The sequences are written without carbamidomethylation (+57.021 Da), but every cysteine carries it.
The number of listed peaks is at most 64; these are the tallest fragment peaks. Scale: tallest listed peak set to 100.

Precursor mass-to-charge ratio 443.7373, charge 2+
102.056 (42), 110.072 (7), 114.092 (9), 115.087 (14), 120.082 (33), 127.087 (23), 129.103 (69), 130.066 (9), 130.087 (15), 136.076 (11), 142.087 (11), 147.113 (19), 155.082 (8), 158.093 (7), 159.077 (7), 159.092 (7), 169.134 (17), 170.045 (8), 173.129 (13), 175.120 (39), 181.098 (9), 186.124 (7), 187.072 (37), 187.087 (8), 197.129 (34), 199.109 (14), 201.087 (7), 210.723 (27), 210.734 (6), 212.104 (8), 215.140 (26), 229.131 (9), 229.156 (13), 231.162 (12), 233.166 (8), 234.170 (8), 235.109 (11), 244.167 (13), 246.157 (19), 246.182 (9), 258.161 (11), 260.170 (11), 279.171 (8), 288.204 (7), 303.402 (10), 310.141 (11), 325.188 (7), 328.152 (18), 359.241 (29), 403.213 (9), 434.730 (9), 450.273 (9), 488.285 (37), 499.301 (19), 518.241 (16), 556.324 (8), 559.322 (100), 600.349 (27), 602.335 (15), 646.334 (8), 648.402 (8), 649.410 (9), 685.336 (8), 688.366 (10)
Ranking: {"[Formyl]-LGEAEIAR": "high"}
PTMs: formylation on the N-terminus
Error: +5.0 ppm
Backbone bonds with an ion: 7 of 7
Protein: Mitochondrial-processing peptidase subunit beta (UQCR-C1, Q9VFF0)
Residues: 149-156
Protein's organism: Drosophila melanogaster
Precursor neutral mass: 885.460 Da
Order not shown by the fragments: none
Ions assigned: imm. E at 102.056, a1 at 114.092, b1 at 142.087, y1-17 at 158.093, y1 at 175.120, b2-18 at 181.098, b2 at 199.109, y2-17 at 229.131, y2 at 246.157, b3-18 at 310.141, b3 at 328.152, y3 at 359.241, p-18(2+) at 434.730, y4 at 488.285, y5 at 559.322, y6 at 688.366

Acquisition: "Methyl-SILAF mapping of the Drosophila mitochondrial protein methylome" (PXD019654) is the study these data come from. Sample origin: Drosophila melanogaster. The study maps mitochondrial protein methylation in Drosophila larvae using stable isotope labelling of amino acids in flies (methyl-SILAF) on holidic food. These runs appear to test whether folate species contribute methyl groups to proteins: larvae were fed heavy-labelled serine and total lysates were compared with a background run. The protease here was trypsin. Fragmentation technique: HCD.